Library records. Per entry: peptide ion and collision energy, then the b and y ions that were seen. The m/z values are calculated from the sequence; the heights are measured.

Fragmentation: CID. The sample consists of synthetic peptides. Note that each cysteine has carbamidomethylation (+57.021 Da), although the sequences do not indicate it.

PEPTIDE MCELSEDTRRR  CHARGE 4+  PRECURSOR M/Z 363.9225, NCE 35
m/z:111.078 RelativeIntensity:0.26 label:y2^3+
m/z:163.112 RelativeIntensity:0.25 label:y3^3+
m/z:166.114 RelativeIntensity:0.90 label:y2^2+
m/z:175.119 RelativeIntensity:11.50 label:y1
m/z:196.794 RelativeIntensity:43.19 label:y4^3+
m/z:235.137 RelativeIntensity:10.10 label:y5^3+
m/z:244.164 RelativeIntensity:2.35 label:y3^2+
m/z:278.151 RelativeIntensity:6.65 label:y6^3+
m/z:292.078 RelativeIntensity:11.81 label:b2
m/z:294.688 RelativeIntensity:49.68 label:y4^2+
m/z:331.220 RelativeIntensity:4.44 label:y2
m/z:344.856 RelativeIntensity:9.31 label:y8^3+
m/z:352.202 RelativeIntensity:100.00 label:y5^2+
m/z:387.871 RelativeIntensity:3.32 label:y9^3+
m/z:416.723 RelativeIntensity:48.17 label:y6^2+
m/z:421.121 RelativeIntensity:25.93 label:b3
m/z:426.857 RelativeIntensity:15.99 label:b10^3+
m/z:460.239 RelativeIntensity:72.80 label:y7^2+
m/z:487.321 RelativeIntensity:3.35 label:y3
m/z:516.781 RelativeIntensity:20.46 label:y8^2+
m/z:534.205 RelativeIntensity:15.92 label:b4
m/z:581.302 RelativeIntensity:2.60 label:y9^2+
m/z:588.369 RelativeIntensity:0.38 label:y4
m/z:621.237 RelativeIntensity:2.47 label:b5
m/z:661.318 RelativeIntensity:0.04 label:y10^2+
m/z:750.280 RelativeIntensity:0.29 label:b6
m/z:832.438 RelativeIntensity:0.07 label:y6
m/z:865.307 RelativeIntensity:1.96 label:b7

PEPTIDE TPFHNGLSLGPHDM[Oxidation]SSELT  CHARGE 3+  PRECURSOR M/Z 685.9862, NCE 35
m/z:199.108 RelativeIntensity:0.13 label:b2
m/z:233.150 RelativeIntensity:1.73 label:y2
m/z:346.176 RelativeIntensity:0.22 label:b3
m/z:362.192 RelativeIntensity:0.23 label:y3
m/z:384.195 RelativeIntensity:0.36 label:b7^2+
m/z:427.711 RelativeIntensity:0.18 label:b8^2+
m/z:449.224 RelativeIntensity:0.20 label:y4
m/z:468.192 RelativeIntensity:0.10 label:y8^2+
m/z:483.235 RelativeIntensity:0.72 label:b4
m/z:484.253 RelativeIntensity:1.01 label:b9^2+
m/z:512.764 RelativeIntensity:1.27 label:b10^2+
m/z:516.719 RelativeIntensity:0.12 label:y9^2+
m/z:536.256 RelativeIntensity:2.05 label:y5
m/z:545.229 RelativeIntensity:0.53 label:y10^2+
m/z:597.278 RelativeIntensity:1.68 label:b5
m/z:601.772 RelativeIntensity:0.38 label:y11^2+
m/z:629.820 RelativeIntensity:1.50 label:b12^2+
m/z:645.288 RelativeIntensity:0.94 label:y12^2+
m/z:654.299 RelativeIntensity:1.26 label:b6
m/z:687.333 RelativeIntensity:0.22 label:b13^2+
m/z:701.830 RelativeIntensity:0.13 label:y13^2+
m/z:730.340 RelativeIntensity:0.21 label:y14^2+
m/z:760.851 RelativeIntensity:1.39 label:b14^2+
m/z:767.383 RelativeIntensity:0.56 label:b7
m/z:787.362 RelativeIntensity:0.15 label:y15^2+
m/z:798.319 RelativeIntensity:0.13 label:y7
m/z:804.367 RelativeIntensity:3.95 label:b15^2+
m/z:847.883 RelativeIntensity:4.98 label:b16^2+
m/z:854.416 RelativeIntensity:0.30 label:b8
m/z:855.891 RelativeIntensity:0.25 label:y16^2+
m/z:912.404 RelativeIntensity:100.00 label:b17^2+
m/z:929.425 RelativeIntensity:0.06 label:y17^2+
m/z:935.378 RelativeIntensity:0.03 label:y8
m/z:967.500 RelativeIntensity:0.65 label:b9
m/z:1024.521 RelativeIntensity:0.53 label:b10
m/z:1032.430 RelativeIntensity:0.44 label:y9
m/z:1089.452 RelativeIntensity:0.43 label:y10
m/z:1202.536 RelativeIntensity:0.03 label:y11
m/z:1289.568 RelativeIntensity:0.05 label:y12
m/z:1373.660 RelativeIntensity:0.03 label:b13

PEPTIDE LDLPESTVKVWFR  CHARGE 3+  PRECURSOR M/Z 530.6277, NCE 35
m/z:175.119 RelativeIntensity:1.05 label:y1
m/z:229.118 RelativeIntensity:14.00 label:b2
m/z:254.637 RelativeIntensity:0.12 label:y3^2+
m/z:304.171 RelativeIntensity:0.51 label:y4^2+
m/z:322.187 RelativeIntensity:0.88 label:y2
m/z:342.202 RelativeIntensity:12.43 label:b3
m/z:439.255 RelativeIntensity:1.34 label:b4
m/z:468.277 RelativeIntensity:2.14 label:y7^2+
m/z:492.274 RelativeIntensity:1.34 label:b9^2+
m/z:508.267 RelativeIntensity:8.20 label:y3
m/z:568.298 RelativeIntensity:2.29 label:b5
m/z:576.314 RelativeIntensity:13.65 label:y9^2+
m/z:607.335 RelativeIntensity:3.17 label:y4
m/z:624.840 RelativeIntensity:76.07 label:y10^2+
m/z:634.848 RelativeIntensity:0.60 label:b11^2+
m/z:655.330 RelativeIntensity:0.22 label:b6
m/z:681.382 RelativeIntensity:100.00 label:y11^2+
m/z:708.382 RelativeIntensity:0.95 label:b12^2+
m/z:735.430 RelativeIntensity:0.75 label:y5
m/z:738.896 RelativeIntensity:31.13 label:y12^2+
m/z:756.377 RelativeIntensity:0.43 label:b7
m/z:834.498 RelativeIntensity:0.78 label:y6
m/z:855.446 RelativeIntensity:0.30 label:b8
m/z:983.541 RelativeIntensity:0.05 label:b9
m/z:1022.578 RelativeIntensity:0.24 label:y8
m/z:1082.609 RelativeIntensity:0.09 label:b10

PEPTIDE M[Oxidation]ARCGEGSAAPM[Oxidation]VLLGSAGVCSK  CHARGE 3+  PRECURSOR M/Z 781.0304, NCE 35
m/z:219.080 RelativeIntensity:0.23 label:b2
m/z:234.145 RelativeIntensity:1.71 label:y2
m/z:247.126 RelativeIntensity:0.57 label:y4^2+
m/z:268.109 RelativeIntensity:0.55 label:b4^2+
m/z:311.155 RelativeIntensity:1.25 label:y6^2+
m/z:361.141 RelativeIntensity:1.17 label:b6^2+
m/z:375.181 RelativeIntensity:1.38 label:b3
m/z:383.182 RelativeIntensity:1.80 label:y8^2+
m/z:394.175 RelativeIntensity:18.37 label:y3
m/z:433.168 RelativeIntensity:3.57 label:b8^2+
m/z:468.687 RelativeIntensity:2.44 label:b9^2+
m/z:493.244 RelativeIntensity:14.98 label:y4
m/z:496.266 RelativeIntensity:1.45 label:y10^2+
m/z:504.205 RelativeIntensity:16.48 label:b10^2+
m/z:535.212 RelativeIntensity:2.97 label:b4
m/z:545.800 RelativeIntensity:6.40 label:y11^2+
m/z:550.265 RelativeIntensity:49.32 label:y5
m/z:592.233 RelativeIntensity:2.25 label:b5
m/z:619.318 RelativeIntensity:2.47 label:y12^2+
m/z:621.302 RelativeIntensity:19.41 label:y6
m/z:626.249 RelativeIntensity:10.18 label:b12^2+
m/z:667.844 RelativeIntensity:91.21 label:y13^2+
m/z:675.784 RelativeIntensity:18.48 label:b13^2+
m/z:703.363 RelativeIntensity:8.50 label:y14^2+
m/z:708.334 RelativeIntensity:35.03 label:y7
m/z:721.276 RelativeIntensity:12.76 label:b6
m/z:732.326 RelativeIntensity:83.50 label:b14^2+
m/z:738.881 RelativeIntensity:9.98 label:y15^2+
m/z:765.356 RelativeIntensity:100.00 label:y8
m/z:788.868 RelativeIntensity:10.04 label:b15^2+
m/z:810.908 RelativeIntensity:3.45 label:y17^2+
m/z:817.378 RelativeIntensity:43.80 label:b16^2+
m/z:860.894 RelativeIntensity:14.97 label:b17^2+
m/z:865.329 RelativeIntensity:4.99 label:b8
m/z:875.429 RelativeIntensity:4.57 label:y18^2+
m/z:878.440 RelativeIntensity:38.18 label:y9
m/z:896.413 RelativeIntensity:32.71 label:b18^2+
m/z:924.924 RelativeIntensity:30.47 label:b19^2+
m/z:936.366 RelativeIntensity:9.39 label:b9
m/z:974.458 RelativeIntensity:51.12 label:b20^2+
m/z:991.524 RelativeIntensity:12.60 label:y10
m/z:1007.403 RelativeIntensity:51.17 label:b10
m/z:1054.473 RelativeIntensity:21.53 label:b21^2+
m/z:1090.593 RelativeIntensity:4.59 label:y11
m/z:1097.989 RelativeIntensity:15.60 label:b22^2+
m/z:1104.456 RelativeIntensity:2.24 label:b11
m/z:1237.628 RelativeIntensity:1.47 label:y12
m/z:1251.491 RelativeIntensity:1.47 label:b12
m/z:1334.681 RelativeIntensity:13.64 label:y13
m/z:1350.560 RelativeIntensity:0.76 label:b13
m/z:1405.718 RelativeIntensity:2.20 label:y14
m/z:1463.644 RelativeIntensity:0.52 label:b14
m/z:1576.728 RelativeIntensity:0.46 label:b15
m/z:1633.750 RelativeIntensity:0.14 label:b16
m/z:1806.872 RelativeIntensity:0.42 label:y19

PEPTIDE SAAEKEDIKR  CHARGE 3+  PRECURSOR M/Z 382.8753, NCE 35
m/z:152.111 RelativeIntensity:0.13 label:y2^2+
m/z:159.076 RelativeIntensity:7.79 label:b2
m/z:175.119 RelativeIntensity:6.69 label:y1
m/z:208.653 RelativeIntensity:38.75 label:y3^2+
m/z:230.114 RelativeIntensity:0.92 label:b3
m/z:244.129 RelativeIntensity:0.62 label:b5^2+
m/z:266.166 RelativeIntensity:2.98 label:y4^2+
m/z:303.214 RelativeIntensity:9.08 label:y2
m/z:308.650 RelativeIntensity:0.28 label:b6^2+
m/z:359.156 RelativeIntensity:1.25 label:b4
m/z:366.164 RelativeIntensity:2.07 label:b7^2+
m/z:394.735 RelativeIntensity:6.00 label:y6^2+
m/z:416.298 RelativeIntensity:2.23 label:y3
m/z:422.706 RelativeIntensity:0.37 label:b8^2+
m/z:459.256 RelativeIntensity:8.17 label:y7^2+
m/z:486.753 RelativeIntensity:1.87 label:b9^2+
m/z:487.251 RelativeIntensity:1.87 label:b5
m/z:494.775 RelativeIntensity:100.00 label:y8^2+
m/z:530.293 RelativeIntensity:8.03 label:y9^2+
m/z:531.325 RelativeIntensity:2.52 label:y4
m/z:616.294 RelativeIntensity:1.00 label:b6
m/z:660.367 RelativeIntensity:1.62 label:y5
m/z:731.321 RelativeIntensity:14.36 label:b7
m/z:788.462 RelativeIntensity:0.42 label:y6
m/z:844.405 RelativeIntensity:0.24 label:b8
m/z:917.505 RelativeIntensity:0.02 label:y7

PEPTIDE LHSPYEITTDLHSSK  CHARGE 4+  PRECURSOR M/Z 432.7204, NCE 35
m/z:147.113 RelativeIntensity:0.47 label:y1
m/z:161.092 RelativeIntensity:0.03 label:y3^2+
m/z:169.595 RelativeIntensity:0.14 label:b3^2+
m/z:191.111 RelativeIntensity:0.11 label:y5^3+
m/z:218.121 RelativeIntensity:0.52 label:b4^2+
m/z:229.454 RelativeIntensity:1.08 label:y6^3+
m/z:229.622 RelativeIntensity:1.08 label:y4^2+
m/z:234.145 RelativeIntensity:0.71 label:y2
m/z:251.150 RelativeIntensity:1.67 label:b2
m/z:263.136 RelativeIntensity:0.42 label:y7^3+
m/z:286.164 RelativeIntensity:50.05 label:y5^2+
m/z:296.819 RelativeIntensity:6.56 label:y8^3+
m/z:299.653 RelativeIntensity:8.14 label:b5^2+
m/z:321.177 RelativeIntensity:1.54 label:y3
m/z:334.514 RelativeIntensity:39.28 label:y9^3+
m/z:338.182 RelativeIntensity:0.75 label:b3
m/z:343.677 RelativeIntensity:2.75 label:y6^2+
m/z:364.174 RelativeIntensity:51.71 label:b6^2+
m/z:377.528 RelativeIntensity:5.75 label:y10^3+
m/z:394.201 RelativeIntensity:25.93 label:y7^2+
m/z:420.716 RelativeIntensity:31.96 label:b7^2+
m/z:444.725 RelativeIntensity:74.80 label:y8^2+
m/z:458.236 RelativeIntensity:2.07 label:y4
m/z:471.240 RelativeIntensity:11.34 label:b8^2+
m/z:493.244 RelativeIntensity:2.11 label:y13^3+
m/z:498.912 RelativeIntensity:0.64 label:b13^3+
m/z:501.267 RelativeIntensity:100.00 label:y9^2+
m/z:538.930 RelativeIntensity:0.79 label:y14^3+
m/z:565.788 RelativeIntensity:29.15 label:y10^2+
m/z:571.320 RelativeIntensity:1.61 label:y5
m/z:579.277 RelativeIntensity:2.67 label:b10^2+
m/z:598.298 RelativeIntensity:12.57 label:b5
m/z:647.320 RelativeIntensity:0.46 label:y11^2+
m/z:686.347 RelativeIntensity:3.06 label:y6
m/z:727.341 RelativeIntensity:24.33 label:b6
m/z:739.362 RelativeIntensity:0.05 label:y13^2+
m/z:787.394 RelativeIntensity:1.11 label:y7
m/z:840.425 RelativeIntensity:1.46 label:b7
m/z:888.442 RelativeIntensity:0.28 label:y8
m/z:941.473 RelativeIntensity:0.04 label:b8
m/z:1042.520 RelativeIntensity:0.02 label:b9